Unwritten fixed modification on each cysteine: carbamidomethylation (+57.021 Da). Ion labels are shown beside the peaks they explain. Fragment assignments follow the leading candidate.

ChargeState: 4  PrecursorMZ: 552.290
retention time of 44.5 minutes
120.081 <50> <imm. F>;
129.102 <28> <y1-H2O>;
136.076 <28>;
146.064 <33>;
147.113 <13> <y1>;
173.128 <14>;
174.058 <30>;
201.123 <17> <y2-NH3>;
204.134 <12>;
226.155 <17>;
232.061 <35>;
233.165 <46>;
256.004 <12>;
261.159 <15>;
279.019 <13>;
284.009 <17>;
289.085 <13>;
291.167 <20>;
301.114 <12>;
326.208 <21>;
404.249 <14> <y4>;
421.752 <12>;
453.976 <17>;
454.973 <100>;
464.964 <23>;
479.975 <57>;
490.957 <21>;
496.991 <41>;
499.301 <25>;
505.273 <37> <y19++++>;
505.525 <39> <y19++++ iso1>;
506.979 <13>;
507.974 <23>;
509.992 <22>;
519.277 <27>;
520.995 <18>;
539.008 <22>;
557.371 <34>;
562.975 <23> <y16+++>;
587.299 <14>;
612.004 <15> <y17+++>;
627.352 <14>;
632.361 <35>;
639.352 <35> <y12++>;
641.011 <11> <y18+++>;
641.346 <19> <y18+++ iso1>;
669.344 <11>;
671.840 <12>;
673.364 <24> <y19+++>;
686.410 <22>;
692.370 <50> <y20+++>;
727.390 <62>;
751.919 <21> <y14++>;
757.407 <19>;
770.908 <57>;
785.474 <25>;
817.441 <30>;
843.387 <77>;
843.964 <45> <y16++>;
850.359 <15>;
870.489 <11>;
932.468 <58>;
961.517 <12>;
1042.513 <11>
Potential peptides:
1) MGPSFPSPKPGSERLSFVSAK (90%)
Modifications: none
Molecular formula: C99H156N26O29S
Source protein: Nectin-2 (NECTIN2, Q92692)
Location: 89-109
Protein's organism: Homo sapiens
Measured neutral mass: 2205.131 Da
Stretches of unproven order: P6-S7, P8-K9, P10-F17, V18-A20

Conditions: Sample source (organism): Homo sapiens. The enzyme used for digestion was trypsin. Fragmentation technique: HCD.